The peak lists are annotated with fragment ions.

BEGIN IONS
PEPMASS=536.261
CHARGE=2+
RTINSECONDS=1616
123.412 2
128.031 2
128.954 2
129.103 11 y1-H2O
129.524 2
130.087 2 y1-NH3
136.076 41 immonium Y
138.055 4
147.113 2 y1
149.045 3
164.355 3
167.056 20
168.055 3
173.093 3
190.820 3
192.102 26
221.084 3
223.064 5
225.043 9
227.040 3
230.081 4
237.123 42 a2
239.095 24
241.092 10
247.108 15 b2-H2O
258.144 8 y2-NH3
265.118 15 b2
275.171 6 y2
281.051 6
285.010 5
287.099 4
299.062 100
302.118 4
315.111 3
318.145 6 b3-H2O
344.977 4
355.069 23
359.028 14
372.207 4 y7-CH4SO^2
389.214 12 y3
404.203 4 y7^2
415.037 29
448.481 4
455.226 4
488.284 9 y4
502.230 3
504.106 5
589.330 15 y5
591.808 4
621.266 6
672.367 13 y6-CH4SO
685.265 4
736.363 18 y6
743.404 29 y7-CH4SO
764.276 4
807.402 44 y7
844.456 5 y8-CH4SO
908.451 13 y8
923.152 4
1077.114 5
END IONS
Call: YTAM(ox)TVNQK (very high, 99%)
Modified residues: oxidation on M4
Chemical formula: C45H74N12O16S
Calculated mass: 1070.5066 Da
Explained intensity: 46%
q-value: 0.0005
Observed mass: 1070.507 Da

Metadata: The peptides come from proteins digested with trypsin. Instrument: Q Exactive HF.